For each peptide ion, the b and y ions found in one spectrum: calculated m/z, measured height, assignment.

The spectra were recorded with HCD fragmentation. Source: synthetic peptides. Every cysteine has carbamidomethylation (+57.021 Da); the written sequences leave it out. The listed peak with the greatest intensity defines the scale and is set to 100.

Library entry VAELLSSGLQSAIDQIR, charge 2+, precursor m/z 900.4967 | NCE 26
(171.113 10) (b2)
(175.119 7) (y1)
(288.203 4) (y2)
(300.155 30) (b3)
(413.239 28) (b4)
(416.262 9) (y3)
(526.324 16) (b5)
(531.289 21) (y4)
(613.356 5) (b6)
(637.839 2) (y12++)
(644.373 11) (y5)
(694.381 4) (y13++)
(700.388 3) (b7)
(715.410 12) (y6)
(750.923 4) (y14++)
(757.409 6) (b8)
(802.442 33) (y7)
(815.444 2) (y15++)
(850.963 1) (y16++)
(870.493 5) (b9)
(930.500 33) (y8)
(998.552 5) (b10)
(1043.584 15) (y9)
(1085.584 2) (b11)
(1100.606 44) (y10)
(1156.621 1) (b12)
(1187.638 44) (y11)
(1269.705 2) (b13)
(1274.670 100) (y12)
(1384.732 1) (b14)
(1387.754 33) (y13)
(1500.838 5) (y14)
(1625.875 1) (b16)
(1629.881 1) (y15)

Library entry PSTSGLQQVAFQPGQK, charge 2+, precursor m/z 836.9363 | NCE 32
(147.113 4) (y1)
(185.092 8) (b2)
(275.171 3) (y2)
(286.140 4) (b3)
(332.193 7) (y3)
(373.172 3) (b4)
(429.246 100) (y4)
(430.193 3) (b5)
(543.277 6) (b6)
(557.304 8) (y5)
(671.336 7) (b7)
(704.373 10) (y6)
(775.410 20) (y7)
(799.394 6) (b8)
(874.478 11) (y8)
(898.463 5) (b9)
(969.500 3) (b10)
(1002.537 8) (y9)
(1116.568 2) (b11)
(1130.595 7) (y10)
(1243.679 2) (y11)
(1244.627 3) (b12)
(1300.701 3) (y12)
(1387.733 3) (y13)
(1488.781 1) (y14)
(1575.812 1) (y15)

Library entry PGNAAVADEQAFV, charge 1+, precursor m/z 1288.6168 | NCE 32
(155.081 5) (b2)
(265.155 2) (y2)
(269.124 57) (b3)
(340.162 70) (b4)
(411.199 100) (b5)
(464.250 1) (y4)
(510.267 46) (b6)
(581.304 23) (b7)
(696.331 34) (b8)
(779.357 3) (y7)
(825.374 11) (b9)
(953.432 11) (b10)
(1024.469 8) (b11)

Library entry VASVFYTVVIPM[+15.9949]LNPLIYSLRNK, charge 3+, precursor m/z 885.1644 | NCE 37
(171.113 46) (b2)
(258.145 51) (b3)
(261.156 8) (y2)
(357.213 10) (b4)
(417.257 6) (y3)
(530.341 7) (y4)
(552.332 9) (y9++)
(609.354 4) (y10++)
(617.373 20) (y5)
(780.436 44) (y6)
(787.940 34) (y13++)
(844.482 6) (y14++)
(893.520 24) (y7)
(1006.604 7) (y8)
(1103.657 100) (y9)
(1217.700 34) (y10)
(1330.784 22) (y11)
(1574.872 39) (y13)
(1687.956 5) (y14)

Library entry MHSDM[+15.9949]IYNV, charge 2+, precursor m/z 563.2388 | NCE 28
(118.086 13) (y1)
(232.129 32) (y2)
(269.107 8) (b2)
(618.201 44) (b5)
(731.285 100) (b6)
(770.339 21) (y6)
(894.348 40) (b7)
(1008.391 17) (b8)

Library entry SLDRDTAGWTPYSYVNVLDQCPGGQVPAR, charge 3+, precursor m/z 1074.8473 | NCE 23
(175.119 7) (y1)
(246.156 2) (y2)
(343.209 100) (y3)
(391.219 10) (y8++)
(442.277 19) (y4)
(471.235 8) (y9++)
(535.264 4) (y10++)
(552.259 2) (b10++)
(570.336 3) (y5)
(587.278 2) (b5)
(592.777 2) (y11++)
(600.786 1) (b11++)
(627.357 5) (y6)
(649.320 4) (y12++)
(682.318 2) (b12++)
(684.379 4) (y7)
(688.326 3) (b6)
(698.854 2) (y13++)
(725.833 3) (b13++)
(755.875 3) (y14++)
(759.363 8) (b7)
(781.432 77) (y8)
(805.409 1) (y15++)
(807.365 4) (b14++)
(816.385 2) (b8)
(856.899 7) (b15++)
(886.941 1) (y16++)
(913.921 6) (b16++)
(930.457 1) (y17++)
(941.462 25) (y9)
(963.455 18) (b17++)
(1002.464 22) (b9)
(1011.989 3) (y18++)
(1019.997 4) (b18++)
(1060.515 11) (y19++)
(1069.521 22) (y10)
(1077.510 2) (b19++)
(1103.512 35) (b10)
(1111.039 3) (y20++)
(1141.540 3) (b20++)
(1184.548 23) (y11)
(1204.079 1) (y21++)
(1221.555 6) (b21++)
(1297.632 21) (y12)
(1363.628 4) (b12)
(1391.132 1) (b25++)
(1396.700 4) (y13)
(1440.667 3) (b26++)
(1450.660 2) (b13)
(1510.743 8) (y14)
(1609.812 2) (y15)
(1613.723 2) (b14)
(1712.792 3) (b15)
(1826.834 1) (b16)
(1925.903 1) (b17)

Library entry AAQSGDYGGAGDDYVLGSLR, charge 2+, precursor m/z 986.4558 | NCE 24
(136.074 1) (imm Y)
(143.081 7) (b2)
(175.119 11) (y1)
(271.140 20) (b3)
(288.203 8) (y2)
(358.172 12) (b4)
(375.235 9) (y3)
(415.194 4) (b5)
(432.257 57) (y4)
(530.221 19) (b6)
(545.341 52) (y5)
(644.409 14) (y6)
(693.284 25) (b7)
(721.849 5) (y14++)
(750.305 11) (b8)
(807.327 8) (b9)
(807.472 13) (y7)
(807.873 2) (y16++)
(851.389 22) (y17++)
(878.364 18) (b10)
(915.419 41) (y18++)
(922.499 15) (y8)
(935.385 4) (b11)
(950.937 5) (y19++)
(1037.526 9) (y9)
(1050.412 4) (b12)
(1094.548 65) (y10)
(1165.439 4) (b13)
(1165.585 24) (y11)
(1222.606 37) (y12)
(1279.628 100) (y13)
(1328.503 6) (b14)
(1427.571 12) (b15)
(1442.691 40) (y14)
(1540.655 8) (b16)
(1557.718 15) (y15)
(1597.677 2) (b17)
(1614.740 24) (y16)
(1684.708 2) (b18)
(1701.771 30) (y17)

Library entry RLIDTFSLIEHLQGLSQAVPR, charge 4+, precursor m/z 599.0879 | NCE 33
(175.119 20) (y1)
(272.172 27) (y2)
(329.188 9) (y6++)
(371.240 14) (y3)
(442.277 42) (y4)
(498.303 18) (b4)
(570.336 20) (y5)
(599.000 8) (y16+++)
(599.351 100) (b5)
(657.368 28) (y6)
(663.364 13) (b11++)
(719.906 8) (b12++)
(724.404 8) (y13++)
(740.411 8) (b20+++)
(746.414 14) (y20+++)
(746.420 14) (b6)
(780.946 11) (y14++)
(783.936 22) (b13++)
(812.446 50) (b14++)
(824.462 18) (y15++)
(833.452 7) (b7)
(868.988 9) (b15++)
(946.536 9) (b8)
(955.532 9) (y9)
(1188.662 9) (b10)

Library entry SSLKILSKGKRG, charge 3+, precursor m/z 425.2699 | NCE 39
(175.071 15) (b2)
(180.621 1) (y3++)
(209.132 3) (y4++)
(232.140 7) (y2)
(265.171 2) (b5++)
(273.180 5) (y5++)
(288.155 2) (b3)
(316.696 15) (y6++)
(360.235 13) (y3)
(373.238 17) (y7++)
(416.250 6) (b4)
(417.257 100) (y4)
(429.780 17) (y8++)
(493.827 23) (y9++)
(529.334 16) (b5)
(545.352 27) (y5)
(550.369 4) (y10++)
(593.885 2) (y11++)
(632.384 64) (y6)
(642.419 2) (b6)
(729.451 2) (b7)
(745.468 59) (y7)
(858.552 30) (y8)
(986.647 4) (y9)

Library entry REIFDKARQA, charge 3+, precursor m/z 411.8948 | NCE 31
(218.114 3) (y2)
(286.151 39) (b2)
(287.177 7) (y5++)
(344.690 4) (y6++)
(374.215 29) (y3)
(399.235 81) (b3)
(418.225 2) (y7++)
(430.735 3) (b7++)
(445.252 100) (y4)
(474.767 1) (y8++)
(508.785 6) (b8++)
(539.288 2) (y9++)
(546.303 28) (b4)
(572.815 3) (b9++)
(573.347 39) (y5)
(661.330 50) (b5)
(688.374 33) (y6)
(789.425 2) (b6)
(835.442 6) (y7)
(860.462 1) (b7)

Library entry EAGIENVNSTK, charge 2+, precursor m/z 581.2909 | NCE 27
(147.113 4) (y1)
(201.087 11) (b2)
(248.160 5) (y2)
(258.108 13) (b3)
(335.193 10) (y3)
(371.193 5) (b4)
(396.198 2) (y7++)
(449.235 21) (y4)
(452.740 4) (y8++)
(481.251 3) (y9++)
(500.235 1) (b5)
(516.770 4) (y10++)
(548.304 13) (y5)
(614.278 1) (b6)
(662.347 42) (y6)
(713.346 1) (b7)
(791.389 100) (y7)
(827.389 1) (b8)
(904.473 6) (y8)
(961.495 32) (y9)
(1032.532 2) (y10)

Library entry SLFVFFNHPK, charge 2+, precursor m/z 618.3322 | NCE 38
(147.113 9) (y1)
(201.123 100) (b2)
(244.166 54) (y2)
(348.192 49) (b3)
(381.224 27) (y3)
(395.206 6) (y6++)
(444.740 1) (y7++)
(447.260 4) (b4)
(495.267 22) (y4)
(642.336 39) (y5)
(789.404 94) (y6)
(888.473 34) (y7)
(1035.541 24) (y8)

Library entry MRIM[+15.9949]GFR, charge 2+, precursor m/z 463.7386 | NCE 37
(175.119 100) (y1)
(288.149 54) (b2)
(303.149 1) (b5++)
(320.168 5) (y5++)
(322.187 9) (y2)
(379.209 43) (y3)
(401.233 11) (b3)
(526.244 10) (y4)
(548.268 4) (b4)
(605.290 13) (b5)
(639.328 12) (y5)
(752.358 3) (b6)

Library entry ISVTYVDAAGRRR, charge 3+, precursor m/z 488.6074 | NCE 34
(175.119 60) (y1)
(201.123 42) (b2)
(244.164 1) (y3++)
(272.675 1) (y4++)
(300.192 1) (b3)
(308.194 1) (y5++)
(331.220 3) (y2)
(343.712 71) (y6++)
(401.226 9) (y7++)
(450.760 22) (y8++)
(532.291 45) (y9++)
(582.815 92) (y10++)
(632.349 60) (y11++)
(645.352 2) (b12++)
(675.865 100) (y12++)
(686.417 1) (y6)
(801.444 1) (y7)